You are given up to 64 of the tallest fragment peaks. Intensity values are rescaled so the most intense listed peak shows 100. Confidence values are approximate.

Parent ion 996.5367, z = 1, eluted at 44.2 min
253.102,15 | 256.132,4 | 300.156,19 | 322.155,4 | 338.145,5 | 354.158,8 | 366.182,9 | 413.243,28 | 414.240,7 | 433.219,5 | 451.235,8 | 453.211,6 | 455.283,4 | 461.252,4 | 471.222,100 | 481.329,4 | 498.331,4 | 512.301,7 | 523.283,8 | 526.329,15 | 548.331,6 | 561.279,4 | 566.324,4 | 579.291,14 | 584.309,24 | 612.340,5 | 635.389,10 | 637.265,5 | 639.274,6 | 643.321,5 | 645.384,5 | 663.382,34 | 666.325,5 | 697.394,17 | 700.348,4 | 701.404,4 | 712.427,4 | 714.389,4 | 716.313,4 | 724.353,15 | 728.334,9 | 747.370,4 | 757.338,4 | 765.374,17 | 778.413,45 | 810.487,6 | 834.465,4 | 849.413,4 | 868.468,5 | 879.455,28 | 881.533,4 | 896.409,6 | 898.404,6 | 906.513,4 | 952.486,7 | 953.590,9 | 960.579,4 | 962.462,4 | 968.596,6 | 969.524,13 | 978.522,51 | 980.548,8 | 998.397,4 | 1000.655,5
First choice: DALLIHDTV
Est. probability: 99%
PTMs: none
Elemental formula: C44H73N11O15
Theoretical neutral mass: 995.5288 Da
Mass error: +0.7 ppm
Intensity explained: 59%
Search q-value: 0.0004
Protein match: ATP-dependent RNA helicase DHX58 (DHX58, Q96C10)
Position in protein: 289-297
Protein's organism: Homo sapiens
Neutral mass: 995.529 Da
Order not fixed by the main ion series: none
Fragment assignments: 300.156 = b3, 366.182 = int IHD, 413.243 = b4, 414.240 = b4 M+1, 453.211 = y4-18, 471.222 = y4, 498.331 = a5, 526.329 = b5, 584.309 = y5, 635.389 = a6, 645.384 = b6-18, 663.382 = b6, 697.394 = y6, 778.413 = b7, 810.487 = y7, 879.455 = b8, 881.533 = y8, 978.522 = p-18

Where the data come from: The sample was taken from Homo sapiens. Experimental condition: material: pancreatic islets; clinical group: non-diabetic donor; treatment: none (untreated); extract: HLA class I-bound peptides (W6/32 immunoprecipitation). The spectra come from peptides that were not subjected to protease digestion. Mass spectrometer: timsTOF SCP.